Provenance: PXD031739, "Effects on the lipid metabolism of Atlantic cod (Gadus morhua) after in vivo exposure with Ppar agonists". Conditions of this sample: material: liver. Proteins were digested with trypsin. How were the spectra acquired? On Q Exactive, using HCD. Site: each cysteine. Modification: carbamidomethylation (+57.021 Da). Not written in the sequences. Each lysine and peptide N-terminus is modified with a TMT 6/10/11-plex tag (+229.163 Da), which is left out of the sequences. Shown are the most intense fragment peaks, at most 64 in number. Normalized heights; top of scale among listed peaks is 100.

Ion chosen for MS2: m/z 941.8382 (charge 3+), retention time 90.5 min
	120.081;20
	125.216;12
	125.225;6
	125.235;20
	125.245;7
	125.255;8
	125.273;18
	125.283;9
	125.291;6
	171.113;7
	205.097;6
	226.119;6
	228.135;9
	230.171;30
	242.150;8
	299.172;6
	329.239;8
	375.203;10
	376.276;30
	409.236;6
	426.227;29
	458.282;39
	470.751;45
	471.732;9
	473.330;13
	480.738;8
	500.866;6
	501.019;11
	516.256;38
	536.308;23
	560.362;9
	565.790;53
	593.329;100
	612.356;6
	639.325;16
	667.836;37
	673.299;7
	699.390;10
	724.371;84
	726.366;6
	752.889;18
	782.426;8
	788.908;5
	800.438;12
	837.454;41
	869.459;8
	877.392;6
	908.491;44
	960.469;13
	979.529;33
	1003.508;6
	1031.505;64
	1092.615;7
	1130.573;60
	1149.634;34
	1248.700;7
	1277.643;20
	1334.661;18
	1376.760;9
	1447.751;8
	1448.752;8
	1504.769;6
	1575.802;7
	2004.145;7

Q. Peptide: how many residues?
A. 24 amino acid residues.

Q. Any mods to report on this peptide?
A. None.

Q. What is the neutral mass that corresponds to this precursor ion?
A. Applying (m/z − 1.00728) × 3 yields 2822.493 Da.

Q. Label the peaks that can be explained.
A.
ion	m/z
immonium F	120.081
internal AV	171.113
internal FG	205.097
internal GLG	228.135
intact tag	230.171
internal LGA	242.150
internal GLGA	299.172
b1	329.239
internal AVFG	375.203
y1	376.276
b2	458.282
y2	536.308
y3	593.329
b4	612.356
b5	699.390
y4	724.371
b6-18	782.426
b6	800.438
y5	837.454
y6	908.491
b7	960.469
y7	979.529
a8	1003.508
b8	1031.505
y8	1092.615
b9	1130.573
y9	1149.634
y10	1248.700
b10	1277.643
b11	1334.661
y12	1376.760
b12	1447.751
b12 iso1	1448.752
b13	1504.769
b14	1575.802

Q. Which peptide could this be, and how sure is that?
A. VEPGSTCAVFGLGAVGLAAIMGCK
Conf.: 0.99
Next best: -

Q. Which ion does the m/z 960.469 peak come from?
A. m/z 960.469 represents b7, namely the first 7 residues (VEPGSTC), charge 1+.

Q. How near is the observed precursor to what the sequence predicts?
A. The expected m/z is 941.8372, making the error +1.0 ppm.